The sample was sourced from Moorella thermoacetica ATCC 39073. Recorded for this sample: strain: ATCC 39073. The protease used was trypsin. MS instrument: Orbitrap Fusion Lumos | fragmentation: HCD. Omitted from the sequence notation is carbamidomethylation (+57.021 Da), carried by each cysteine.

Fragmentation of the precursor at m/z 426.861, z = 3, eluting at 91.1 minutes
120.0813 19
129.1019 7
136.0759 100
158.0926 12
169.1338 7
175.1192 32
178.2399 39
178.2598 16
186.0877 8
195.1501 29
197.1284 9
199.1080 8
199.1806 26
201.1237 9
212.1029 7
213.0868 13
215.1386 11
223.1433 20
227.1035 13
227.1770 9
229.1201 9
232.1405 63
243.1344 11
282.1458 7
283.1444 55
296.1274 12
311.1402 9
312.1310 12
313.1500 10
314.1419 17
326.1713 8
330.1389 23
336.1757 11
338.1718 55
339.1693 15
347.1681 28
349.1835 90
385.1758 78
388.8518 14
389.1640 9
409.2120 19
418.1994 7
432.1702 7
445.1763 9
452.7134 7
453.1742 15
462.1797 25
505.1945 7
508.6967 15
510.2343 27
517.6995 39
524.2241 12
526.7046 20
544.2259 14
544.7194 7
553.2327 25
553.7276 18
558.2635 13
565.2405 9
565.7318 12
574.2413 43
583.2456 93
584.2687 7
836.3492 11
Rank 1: ILELFDYDGR and a calcium ion in place of two protons (+37.947 Da), position not fixed by the fragments (high, 90%)
Precursor neutral mass: 1277.561 Da
Matched peaks:
175.1192	y(1) +R
232.1405	y(2) +G
347.1681	y(3) +D
510.2343	y(4) +Y
462.1797	y(7)^2 +LFD(+37.95)
526.7046	y(8)^2 +E
583.2456	y(9)^2 +L
389.1640	y(9)^3
227.1770	b(2) +IL
158.0926	y(1)-NH3
330.1389	y(3)-NH3
453.1742	y(7)-H2O^2
517.6995	y(8)-H2O^2
574.2413	y(9)-H2O^2
199.1806	a(2)
215.1386	internal LE-CO
243.1344	internal LE
120.0813	Imm-F
136.0759	Imm-Y